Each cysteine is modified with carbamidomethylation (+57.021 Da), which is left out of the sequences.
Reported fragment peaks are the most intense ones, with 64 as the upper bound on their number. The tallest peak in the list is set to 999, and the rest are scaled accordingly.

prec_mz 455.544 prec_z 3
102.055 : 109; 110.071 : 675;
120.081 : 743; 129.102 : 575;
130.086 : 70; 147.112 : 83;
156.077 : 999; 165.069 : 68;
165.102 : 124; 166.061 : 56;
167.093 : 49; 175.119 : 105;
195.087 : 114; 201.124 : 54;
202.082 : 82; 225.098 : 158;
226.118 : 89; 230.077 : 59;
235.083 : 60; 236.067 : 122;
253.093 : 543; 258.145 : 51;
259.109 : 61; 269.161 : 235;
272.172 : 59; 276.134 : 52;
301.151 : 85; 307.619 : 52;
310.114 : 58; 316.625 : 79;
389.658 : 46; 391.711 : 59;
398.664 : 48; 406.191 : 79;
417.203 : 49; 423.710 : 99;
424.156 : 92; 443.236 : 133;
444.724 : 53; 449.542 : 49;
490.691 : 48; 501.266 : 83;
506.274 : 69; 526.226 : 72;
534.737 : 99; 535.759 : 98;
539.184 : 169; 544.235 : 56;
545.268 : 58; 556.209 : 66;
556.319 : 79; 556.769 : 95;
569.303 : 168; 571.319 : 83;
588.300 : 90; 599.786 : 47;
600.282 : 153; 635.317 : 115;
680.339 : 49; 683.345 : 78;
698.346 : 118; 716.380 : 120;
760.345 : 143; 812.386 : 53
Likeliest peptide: DHGNDKESNVLH
Confidence in the match: firm
Other candidates: none
Mods: none | Bond coverage: 9 of 11 | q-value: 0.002 | Protein's organism: Homo sapiens | Precursor neutral mass: 1363.610 Da | Order taken from the database: S8-V10
Fragment annotation:
y1: 156.077
imm(H): 110.071
b2: 253.093
y2: 269.161
b5: 539.184
y5: 569.303
a2: 225.098
y6: 698.346
int. HG: 195.087
imm(E): 102.055
y10^2+: 556.769
b4: 424.156
int. SNV: 301.151
int. SN: 202.082
b2-H2O: 235.083
int. ND: 230.077
b3: 310.114
int. KE: 258.145
precursor-H2O^3+: 449.542
y11^3+: 417.203
int. HG-CO: 167.093
y6-H2O: 680.339
b7^2+: 398.664
b9-NH3^2+: 490.691
b7-H2O^2+: 389.658

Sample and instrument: This sample is of Homo sapiens origin. Deep label-free proteomics of cardiac biopsies taken during mitral valve surgery from patients with mitral valve regurgitation and dilated left atrium but no atrial fibrillation, comparing right atrium, left atrium and left ventricle. These runs cover only right atrial biopsies from three individuals, each pre-fractionated into 12 high-pH fractions. Cleaved with trypsin. Recorded with HCD fragmentation (instrument: Q Exactive).